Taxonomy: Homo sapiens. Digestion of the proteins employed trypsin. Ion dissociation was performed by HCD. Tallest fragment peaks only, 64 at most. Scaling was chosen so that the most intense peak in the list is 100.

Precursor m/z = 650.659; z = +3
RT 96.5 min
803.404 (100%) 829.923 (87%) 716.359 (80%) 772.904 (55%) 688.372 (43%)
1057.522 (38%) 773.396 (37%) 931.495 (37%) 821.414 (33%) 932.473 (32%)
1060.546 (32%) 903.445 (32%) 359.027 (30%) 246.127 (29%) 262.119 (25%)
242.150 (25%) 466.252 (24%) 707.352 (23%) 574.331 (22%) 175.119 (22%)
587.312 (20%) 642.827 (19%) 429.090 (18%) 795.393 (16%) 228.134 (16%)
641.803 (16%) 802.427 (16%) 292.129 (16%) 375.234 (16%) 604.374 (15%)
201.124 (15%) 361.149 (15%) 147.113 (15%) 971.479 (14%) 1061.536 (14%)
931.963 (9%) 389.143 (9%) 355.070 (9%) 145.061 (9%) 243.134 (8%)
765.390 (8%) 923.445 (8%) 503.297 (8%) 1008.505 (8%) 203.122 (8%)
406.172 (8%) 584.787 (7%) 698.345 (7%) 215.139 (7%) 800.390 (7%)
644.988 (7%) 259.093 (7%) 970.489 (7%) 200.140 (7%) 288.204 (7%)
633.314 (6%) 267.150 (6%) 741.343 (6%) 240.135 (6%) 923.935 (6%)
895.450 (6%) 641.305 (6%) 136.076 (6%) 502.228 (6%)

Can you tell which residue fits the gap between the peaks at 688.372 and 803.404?
The spacing comes out at 115.032. That corresponds to asparagine (N) with deamidation, residue mass 115.027.

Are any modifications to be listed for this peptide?
The answer is yes: deamidation on N11.

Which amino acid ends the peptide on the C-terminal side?
R (arginine).

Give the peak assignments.
145.06 -> b2; 175.12 -> y1; 200.14 -> internal NL-CO; 201.12 -> internal SI; 215.14 -> internal LE-CO; 228.13 -> internal NL; 243.13 -> internal LE; 259.09 -> internal EE; 262.12 -> internal FN; 288.20 -> y2; 292.13 -> b3; 375.23 -> y3; 389.14 -> b4-NH3; 406.17 -> b4; 466.25 -> y8++; 502.23 -> b5-NH3; 503.30 -> y4; 574.33 -> y5; 587.31 -> y10++; 642.83 -> y11-H2O++; 644.99 -> prec-NH3+++; 688.37 -> y6; 707.35 -> y12-H2O++; 716.36 -> y12++; 772.90 -> y13++; 803.40 -> y7; 821.41 -> y14-NH3++; 829.92 -> y14++; 903.45 -> y15++; 923.45 -> y16-NH3++; 931.50 -> y8; 931.96 -> y16++; 1060.55 -> y9

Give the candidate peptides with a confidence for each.
  SGFNLEELEKN[Deamidated]NAQSIR (95%)